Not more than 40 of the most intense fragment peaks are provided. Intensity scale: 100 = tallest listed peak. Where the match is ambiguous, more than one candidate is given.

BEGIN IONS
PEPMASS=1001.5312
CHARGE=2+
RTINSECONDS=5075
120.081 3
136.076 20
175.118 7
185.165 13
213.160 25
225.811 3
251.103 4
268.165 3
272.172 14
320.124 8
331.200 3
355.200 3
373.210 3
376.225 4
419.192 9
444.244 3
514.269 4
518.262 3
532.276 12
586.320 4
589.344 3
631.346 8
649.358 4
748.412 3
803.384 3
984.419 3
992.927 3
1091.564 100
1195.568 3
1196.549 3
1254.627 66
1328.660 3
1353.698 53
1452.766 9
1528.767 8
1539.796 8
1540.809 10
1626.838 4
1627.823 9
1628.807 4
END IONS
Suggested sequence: VLYSSVVYPQNYGFIPR
P(correct): 90%
Could also be: n/a
Formula: C96H140N22O25 | Monoisotopic mass: 2001.0360 Da | Precursor mass error: +5.9 ppm | Cleavages seen: 10 of 16 | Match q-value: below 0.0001 | Protein match: inorganic diphosphatase (A0A3Q7HL94) | Location: 69-85 | Protein's organism: Solanum lycopersicum | Precursor neutral mass: 2001.048 Da | Order not shown by the fragments: V1-L2, P9-Y12, G13-I15
Annotation: y1+ (175.118), y2+ (272.172), y5+ (589.344), y9+ (1091.564), y10+ (1254.627), y11+ (1353.698), y12+ (1452.766), y13+ (1539.796), y14+ (1626.838), b2+ (213.160), b3+ (376.225), b6+ (649.358), b5-H2O+ (532.276), b6-H2O+ (631.346), a2+ (185.165), int. YS (251.103), int. SSVV (373.210), Imm-F (120.081), Imm-Y (136.076), y13+ isotope (1540.809)

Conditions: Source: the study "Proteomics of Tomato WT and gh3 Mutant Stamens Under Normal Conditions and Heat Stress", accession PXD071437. Taxon: Solanum lycopersicum. Sample details: strain: Micro-Tom; material: stamens from 10 mm floral buds. Enzymatic digestion was performed using trypsin. Source instrument: Q Exactive.